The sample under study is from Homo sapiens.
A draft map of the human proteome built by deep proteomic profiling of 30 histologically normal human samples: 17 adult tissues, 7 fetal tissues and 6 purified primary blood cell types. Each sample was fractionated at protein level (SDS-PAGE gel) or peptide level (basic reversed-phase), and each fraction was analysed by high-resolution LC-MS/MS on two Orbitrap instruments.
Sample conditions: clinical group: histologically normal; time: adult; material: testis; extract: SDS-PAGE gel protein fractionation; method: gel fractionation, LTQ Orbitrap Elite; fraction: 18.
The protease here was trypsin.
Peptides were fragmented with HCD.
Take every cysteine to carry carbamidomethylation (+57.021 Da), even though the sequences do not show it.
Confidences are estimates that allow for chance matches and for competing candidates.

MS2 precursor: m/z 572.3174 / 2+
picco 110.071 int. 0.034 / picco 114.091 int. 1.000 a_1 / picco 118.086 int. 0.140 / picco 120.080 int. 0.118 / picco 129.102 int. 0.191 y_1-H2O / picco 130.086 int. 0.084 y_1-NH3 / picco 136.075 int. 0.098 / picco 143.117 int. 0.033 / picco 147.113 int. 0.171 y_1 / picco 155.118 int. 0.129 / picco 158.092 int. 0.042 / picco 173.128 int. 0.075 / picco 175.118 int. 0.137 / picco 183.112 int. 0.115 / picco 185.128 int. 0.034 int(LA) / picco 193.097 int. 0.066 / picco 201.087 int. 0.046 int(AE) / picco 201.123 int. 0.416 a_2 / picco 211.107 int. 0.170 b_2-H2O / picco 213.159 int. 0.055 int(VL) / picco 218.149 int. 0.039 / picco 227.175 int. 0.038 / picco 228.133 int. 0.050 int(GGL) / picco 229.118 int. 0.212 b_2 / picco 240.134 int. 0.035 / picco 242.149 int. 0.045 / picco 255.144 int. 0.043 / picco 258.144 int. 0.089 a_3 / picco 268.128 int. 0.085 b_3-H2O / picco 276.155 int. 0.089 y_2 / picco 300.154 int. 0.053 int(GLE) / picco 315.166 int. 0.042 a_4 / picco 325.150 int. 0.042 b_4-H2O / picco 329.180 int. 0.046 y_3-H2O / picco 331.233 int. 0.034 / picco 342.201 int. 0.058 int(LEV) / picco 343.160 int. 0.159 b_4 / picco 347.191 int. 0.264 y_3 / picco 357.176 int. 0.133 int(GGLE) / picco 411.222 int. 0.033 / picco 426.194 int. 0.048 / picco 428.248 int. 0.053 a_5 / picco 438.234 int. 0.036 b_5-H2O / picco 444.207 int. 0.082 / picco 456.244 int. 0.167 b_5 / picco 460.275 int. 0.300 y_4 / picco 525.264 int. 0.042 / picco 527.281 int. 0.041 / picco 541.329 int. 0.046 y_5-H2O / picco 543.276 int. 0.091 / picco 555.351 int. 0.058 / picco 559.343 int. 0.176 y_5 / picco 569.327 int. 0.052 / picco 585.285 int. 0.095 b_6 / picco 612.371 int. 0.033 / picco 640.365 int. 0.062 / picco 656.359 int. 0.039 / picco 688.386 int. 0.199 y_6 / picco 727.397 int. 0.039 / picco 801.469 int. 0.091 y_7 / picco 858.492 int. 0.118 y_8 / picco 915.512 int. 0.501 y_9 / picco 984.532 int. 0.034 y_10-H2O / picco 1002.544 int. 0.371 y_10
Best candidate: [Acetyl]-VSGGLEVLAEK [99%]
Mods: acetylation on the N-terminus; Molecular formula: C50H86N12O18; Precursor neutral mass: 1142.620 Da; Order taken from the database: none